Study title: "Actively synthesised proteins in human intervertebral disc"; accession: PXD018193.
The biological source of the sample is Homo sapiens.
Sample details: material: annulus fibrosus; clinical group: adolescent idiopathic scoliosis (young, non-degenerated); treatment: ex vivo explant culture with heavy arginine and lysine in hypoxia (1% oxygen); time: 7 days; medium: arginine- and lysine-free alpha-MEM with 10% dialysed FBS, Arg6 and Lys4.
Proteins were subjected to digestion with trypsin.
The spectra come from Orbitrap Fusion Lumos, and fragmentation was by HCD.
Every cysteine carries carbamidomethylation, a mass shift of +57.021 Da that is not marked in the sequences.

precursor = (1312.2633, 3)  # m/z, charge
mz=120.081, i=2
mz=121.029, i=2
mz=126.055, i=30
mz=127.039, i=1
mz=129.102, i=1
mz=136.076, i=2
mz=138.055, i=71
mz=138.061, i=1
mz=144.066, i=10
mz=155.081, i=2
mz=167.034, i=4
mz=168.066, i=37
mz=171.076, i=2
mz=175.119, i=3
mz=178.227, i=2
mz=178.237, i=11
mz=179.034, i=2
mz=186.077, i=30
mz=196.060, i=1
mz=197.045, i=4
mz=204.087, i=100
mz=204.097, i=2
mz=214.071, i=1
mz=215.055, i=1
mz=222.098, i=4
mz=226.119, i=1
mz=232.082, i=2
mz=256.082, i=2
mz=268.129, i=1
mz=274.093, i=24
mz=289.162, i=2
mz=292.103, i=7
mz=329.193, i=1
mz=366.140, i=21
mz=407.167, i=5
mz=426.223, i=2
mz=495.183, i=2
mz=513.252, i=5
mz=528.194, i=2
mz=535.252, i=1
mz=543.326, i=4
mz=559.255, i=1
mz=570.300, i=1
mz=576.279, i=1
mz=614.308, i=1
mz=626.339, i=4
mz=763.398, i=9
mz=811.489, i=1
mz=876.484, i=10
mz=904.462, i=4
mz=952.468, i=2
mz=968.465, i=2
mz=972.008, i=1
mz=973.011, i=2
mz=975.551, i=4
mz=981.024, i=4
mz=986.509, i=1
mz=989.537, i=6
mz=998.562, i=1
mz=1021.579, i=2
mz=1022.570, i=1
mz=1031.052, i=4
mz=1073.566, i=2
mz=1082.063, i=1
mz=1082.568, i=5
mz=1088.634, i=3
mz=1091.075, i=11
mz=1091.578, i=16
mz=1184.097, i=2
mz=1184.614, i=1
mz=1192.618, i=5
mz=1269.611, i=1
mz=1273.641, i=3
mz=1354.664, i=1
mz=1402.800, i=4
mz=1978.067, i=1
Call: NSFN[+1954.7036]ISNLLVLHLSHNR isolated at M+2
Match confidence: 0.90
Modified residues: an N-glycan of composition HexNAc5Hex4NeuAc1 on N4
Theoretical neutral mass: 3931.7580 Da
Cleavages seen: 10 of 16
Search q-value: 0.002
Protein match: Prolargin (PRELP, P51888)
Location: 286-302
Taxon: Homo sapiens
Order not fixed by the main ion series: N1-I5, S6-L8
Interpreted peaks: {"F immonium": 120.081, "oxonium HexNAc fragment": 138.055, "oxonium HexNAc fragment": 144.066, "oxonium HexNAc-2H2O": 168.066, "y1": 175.119, "oxonium HexNAc-H2O": 186.077, "oxonium HexNAc": 204.087, "oxonium NeuAc-H2O": 274.093, "y2": 289.162, "oxonium NeuAc": 292.103, "oxonium HexHexNAc": 366.140, "y3": 426.223, "y4": 513.252, "oxonium Hex2HexNAc": 528.194, "b5-NH3": 559.255, "b5": 576.279, "y5": 626.339, "y6": 763.398, "y7": 876.484, "y8": 975.551, "Y0 2+": 989.537, "y9": 1088.634, "Y1 2+": 1091.075, "Y1 2+ isotope": 1091.578, "Y2 2+": 1192.618, "Y3 2+": 1273.641, "Y4 2+": 1354.664, "y12": 1402.800, "Y0": 1978.067}